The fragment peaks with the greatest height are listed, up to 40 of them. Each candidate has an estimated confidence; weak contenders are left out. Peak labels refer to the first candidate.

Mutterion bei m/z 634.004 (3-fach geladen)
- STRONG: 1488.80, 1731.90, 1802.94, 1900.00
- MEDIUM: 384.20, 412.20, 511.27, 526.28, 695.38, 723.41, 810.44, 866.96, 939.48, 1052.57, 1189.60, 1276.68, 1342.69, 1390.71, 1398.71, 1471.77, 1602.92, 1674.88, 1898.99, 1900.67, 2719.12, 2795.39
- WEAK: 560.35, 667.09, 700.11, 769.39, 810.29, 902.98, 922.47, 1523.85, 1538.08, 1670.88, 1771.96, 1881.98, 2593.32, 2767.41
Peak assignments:
- 560.35: y4
- 723.41: y5 +Y
- 810.44: y6 +S
- 939.48: y7 +E
- 1052.57: y8 +L
- 1276.68: y10 +SH
- 695.38: y11^2 +L
- 1488.80: y12 +V
- 1674.88: y13 +W
- 1731.90: y14 +G
- 1802.94: y15 +A
- 412.20: b4
- 511.27: b5 +V
- 922.47: y7-NH3
- 1471.77: y12-NH3
- 1900.00: precursor
Candidate peptides:
- PAGWVLSHLESYKKRE	0.99
Modified residues: none | Backbone bonds with an ion: 11 of 15 | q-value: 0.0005 | Source protein: Cytochrome c oxidase subunit 8A, mitochondrial (Cox8a, Q64445) | Position in protein: 54-69 | Organism: Mus musculus | Precursor neutral mass: 1898.990 Da | Residues whose order the peaks leave open: S7-H8, K13-E16

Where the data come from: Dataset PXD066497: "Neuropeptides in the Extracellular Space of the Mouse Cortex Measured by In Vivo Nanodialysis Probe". Species: Mus musculus. Was there a digestion step? No, the peptides were measured without protease treatment. Instrument: timsTOF Pro.